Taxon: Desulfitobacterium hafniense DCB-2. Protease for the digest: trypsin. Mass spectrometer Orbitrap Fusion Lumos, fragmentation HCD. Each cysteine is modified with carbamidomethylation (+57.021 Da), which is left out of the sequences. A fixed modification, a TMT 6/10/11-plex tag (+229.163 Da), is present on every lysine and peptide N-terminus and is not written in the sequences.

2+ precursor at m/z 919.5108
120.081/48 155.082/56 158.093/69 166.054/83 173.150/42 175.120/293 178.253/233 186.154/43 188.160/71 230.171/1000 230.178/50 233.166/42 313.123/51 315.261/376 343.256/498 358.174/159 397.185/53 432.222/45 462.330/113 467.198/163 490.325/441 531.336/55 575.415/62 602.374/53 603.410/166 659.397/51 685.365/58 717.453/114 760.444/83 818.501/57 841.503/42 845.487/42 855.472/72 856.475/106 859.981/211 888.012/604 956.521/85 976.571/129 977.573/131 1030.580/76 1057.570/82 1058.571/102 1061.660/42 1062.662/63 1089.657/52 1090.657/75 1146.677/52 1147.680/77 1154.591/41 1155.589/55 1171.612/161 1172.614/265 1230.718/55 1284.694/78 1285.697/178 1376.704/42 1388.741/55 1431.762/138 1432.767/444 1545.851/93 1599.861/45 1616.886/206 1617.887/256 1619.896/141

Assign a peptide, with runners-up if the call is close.
IFINTTGIGM[+15.9949]IQER [very strong, 99%]

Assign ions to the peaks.
120.081: immonium F; 158.093: y1-NH3; 175.120: y1; 230.171: cleaved tag; 315.261: a1; 343.256: b1; 432.222: y3; 462.330: a2; 490.325: b2; 575.415: a3; 603.410: b3; 685.365: y6-CH4SO; 717.453: b4; 818.501: b5; 855.472: y8-CH4SO; 956.521: y9-CH4SO; 976.571: b7; 977.573: b7 M+1; 1057.570: y10-CH4SO; 1058.571: y10-CH4SO M+1; 1061.660: a8; 1089.657: b8; 1146.677: b9; 1171.612: y11-CH4SO; 1284.694: y12-CH4SO; 1431.762: y13-CH4SO

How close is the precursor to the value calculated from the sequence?
The computed m/z is 919.5058; the error is therefore +5.4 ppm.

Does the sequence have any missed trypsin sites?
There are none.

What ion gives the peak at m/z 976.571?
That peak, m/z 976.571, is b7: the first 7 residues (IFINTTG), charge 1+.

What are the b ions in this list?
b1, b2, b3, b4, b5, b7, b8 and b9.